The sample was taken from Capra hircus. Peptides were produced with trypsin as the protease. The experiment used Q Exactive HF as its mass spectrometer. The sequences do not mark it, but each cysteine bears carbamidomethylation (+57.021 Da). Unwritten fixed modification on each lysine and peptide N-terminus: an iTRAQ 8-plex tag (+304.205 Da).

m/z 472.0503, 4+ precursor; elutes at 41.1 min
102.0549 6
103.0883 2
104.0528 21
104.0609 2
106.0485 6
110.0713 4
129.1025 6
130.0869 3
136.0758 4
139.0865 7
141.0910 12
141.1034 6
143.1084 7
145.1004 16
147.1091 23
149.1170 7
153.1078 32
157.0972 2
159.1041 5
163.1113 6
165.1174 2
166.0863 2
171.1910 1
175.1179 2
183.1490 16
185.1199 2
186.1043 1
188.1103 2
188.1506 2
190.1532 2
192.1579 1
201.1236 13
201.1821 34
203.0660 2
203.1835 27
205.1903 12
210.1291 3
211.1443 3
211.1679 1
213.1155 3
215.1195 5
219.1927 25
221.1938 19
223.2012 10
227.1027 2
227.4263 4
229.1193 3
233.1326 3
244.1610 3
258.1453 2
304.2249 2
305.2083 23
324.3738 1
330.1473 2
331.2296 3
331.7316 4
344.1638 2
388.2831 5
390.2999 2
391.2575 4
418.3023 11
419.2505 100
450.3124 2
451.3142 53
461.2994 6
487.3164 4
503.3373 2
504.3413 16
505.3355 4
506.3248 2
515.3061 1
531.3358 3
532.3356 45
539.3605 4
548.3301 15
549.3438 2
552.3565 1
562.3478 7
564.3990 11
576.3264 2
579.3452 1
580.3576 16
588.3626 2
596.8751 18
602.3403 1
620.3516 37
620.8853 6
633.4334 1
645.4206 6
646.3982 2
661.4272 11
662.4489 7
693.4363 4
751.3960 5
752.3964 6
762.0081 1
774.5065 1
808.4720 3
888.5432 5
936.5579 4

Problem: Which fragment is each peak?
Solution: 451.3142 = y1 +K | 580.3576 = y2 +E | 693.4363 = y3 +L | 808.4720 = y4 +D | 620.8853 = y5^2+ +K | 419.2505 = b1 +N | 532.3356 = b2 +I | 645.4206 = b3 +L | 539.3605 = b4^2+ +K | 596.8751 = b5^2+ +D | 562.3478 = y2-18 | 515.3061 = b2-17 | 588.3626 = b5-17^2+ | 391.2575 = a1 | 504.3413 = a2 | 102.0549 = imm. E | 305.2083 = intact tag

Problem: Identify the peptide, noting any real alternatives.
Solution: NILKDLEK (confidence 99%)

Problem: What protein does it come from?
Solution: Utrophin (UTRN, A0A452DQU9), residues 1580 to 1587; the same sequence is also encoded elsewhere (other genes: 10).

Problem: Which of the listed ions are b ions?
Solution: b1, b2, b3, b4 and b5.